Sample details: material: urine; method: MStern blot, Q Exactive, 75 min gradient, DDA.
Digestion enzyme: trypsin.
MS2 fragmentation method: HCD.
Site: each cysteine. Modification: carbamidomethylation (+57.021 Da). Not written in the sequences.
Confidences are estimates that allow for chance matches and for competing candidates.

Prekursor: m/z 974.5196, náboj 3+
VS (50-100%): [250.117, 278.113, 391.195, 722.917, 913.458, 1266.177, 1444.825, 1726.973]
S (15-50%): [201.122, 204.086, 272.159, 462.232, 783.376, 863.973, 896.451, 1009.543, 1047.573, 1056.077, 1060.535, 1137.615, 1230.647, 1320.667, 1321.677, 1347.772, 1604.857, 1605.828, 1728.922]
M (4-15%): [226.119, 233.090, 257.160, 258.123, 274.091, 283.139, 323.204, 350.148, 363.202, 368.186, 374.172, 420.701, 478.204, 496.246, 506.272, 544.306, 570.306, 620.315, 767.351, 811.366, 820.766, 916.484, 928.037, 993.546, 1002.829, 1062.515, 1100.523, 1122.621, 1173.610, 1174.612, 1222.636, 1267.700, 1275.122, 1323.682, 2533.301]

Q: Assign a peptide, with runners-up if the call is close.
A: NYLAWYQQKPGQPPKLLIYWASTR, firm, 99%

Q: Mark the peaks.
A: 226.119 -> QP internal; 250.117 -> a2; 257.160 -> QK internal; 258.123 -> AW internal; 278.113 -> b2; 283.139 -> PGQ internal; 323.204 -> PPK internal; 350.148 -> WY internal; 363.202 -> y3; 374.172 -> b3-NH3; 391.195 -> b3; 462.232 -> b4; 478.204 -> WYQ internal; 620.315 -> y5; 722.917 -> y12 2+; 783.376 -> y6; 811.366 -> b6; 863.973 -> y15 2+; 896.451 -> y7; 928.037 -> y16 2+; 1009.543 -> y8; 1047.573 -> y18-NH3 2+; 1056.077 -> y18 2+; 1122.621 -> y9; 1137.615 -> y19 2+; 1230.647 -> y20 2+; 1266.177 -> y21 2+; 1323.682 -> b22 2+; 1347.772 -> y11; 1444.825 -> y12; 1726.973 -> y15

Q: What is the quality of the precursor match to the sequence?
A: The deviation from the calculated m/z of 974.5202 is -0.6 ppm.

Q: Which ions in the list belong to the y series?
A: y3, y5, y6, y7, y8, y9, y11, y12, y15, y16, y18, y19, y20 and y21.

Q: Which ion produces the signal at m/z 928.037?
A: m/z 928.037 is labelled y16 2+, which refers to the last 16 residues (KPGQPPKLLIYWASTR), charge 2+.

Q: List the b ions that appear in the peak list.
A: b2, b3, b4, b6 and b22.